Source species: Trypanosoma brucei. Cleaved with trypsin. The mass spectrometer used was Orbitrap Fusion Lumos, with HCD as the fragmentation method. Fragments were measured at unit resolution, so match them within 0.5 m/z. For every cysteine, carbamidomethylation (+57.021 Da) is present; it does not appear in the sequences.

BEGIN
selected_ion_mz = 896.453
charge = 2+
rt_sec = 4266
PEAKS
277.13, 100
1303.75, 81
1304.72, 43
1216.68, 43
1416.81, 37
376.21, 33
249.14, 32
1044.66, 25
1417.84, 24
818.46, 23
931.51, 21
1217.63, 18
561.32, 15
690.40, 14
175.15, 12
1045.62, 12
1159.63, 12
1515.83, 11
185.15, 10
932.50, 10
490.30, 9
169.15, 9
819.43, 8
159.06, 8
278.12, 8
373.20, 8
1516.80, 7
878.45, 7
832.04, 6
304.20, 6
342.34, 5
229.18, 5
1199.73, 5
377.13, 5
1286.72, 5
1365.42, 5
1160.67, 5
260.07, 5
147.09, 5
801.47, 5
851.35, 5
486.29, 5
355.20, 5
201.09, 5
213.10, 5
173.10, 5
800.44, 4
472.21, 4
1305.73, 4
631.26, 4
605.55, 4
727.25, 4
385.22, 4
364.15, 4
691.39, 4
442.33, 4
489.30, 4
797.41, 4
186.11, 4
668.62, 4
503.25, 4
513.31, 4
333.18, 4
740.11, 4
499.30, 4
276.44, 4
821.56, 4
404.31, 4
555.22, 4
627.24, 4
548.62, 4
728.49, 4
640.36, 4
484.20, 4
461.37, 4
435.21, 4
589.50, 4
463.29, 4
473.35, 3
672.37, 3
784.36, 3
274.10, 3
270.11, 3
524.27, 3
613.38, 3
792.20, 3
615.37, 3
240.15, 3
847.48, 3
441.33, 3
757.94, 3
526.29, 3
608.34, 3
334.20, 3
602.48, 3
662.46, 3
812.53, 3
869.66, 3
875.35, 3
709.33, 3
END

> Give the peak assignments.
y1 +R at 175.15, y2 +E at 304.20, y3 +W at 490.30, y4 +A at 561.32, y5 +E at 690.40, y6 +Q at 818.46, y7 +L at 931.51, y8 +L at 1044.66, y9 +D at 1159.63, y10 +G at 1216.68, y11 +S at 1303.75, y12 +L at 1416.81, y13 +V at 1515.83, b2 +FE at 277.13, b3 +V at 376.21, b4 +L at 489.30, y5-H2O at 672.37, y6-H2O at 800.44, y6-NH3 at 801.47, y11-NH3 at 1286.72, b6-H2O at 615.37, a2 at 249.14, a4 at 461.37, W immonium at 159.06, b3 isotope at 377.13, y5 isotope at 691.39, y6 isotope at 819.43, y7 isotope at 932.50, y8 isotope at 1045.62, y9 isotope at 1160.67, y10 isotope at 1217.63, y11 isotope at 1304.72, y12 isotope at 1417.84, y13 isotope at 1516.80

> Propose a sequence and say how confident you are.
FEVLSGDLLQEAWER
Match probability: 99%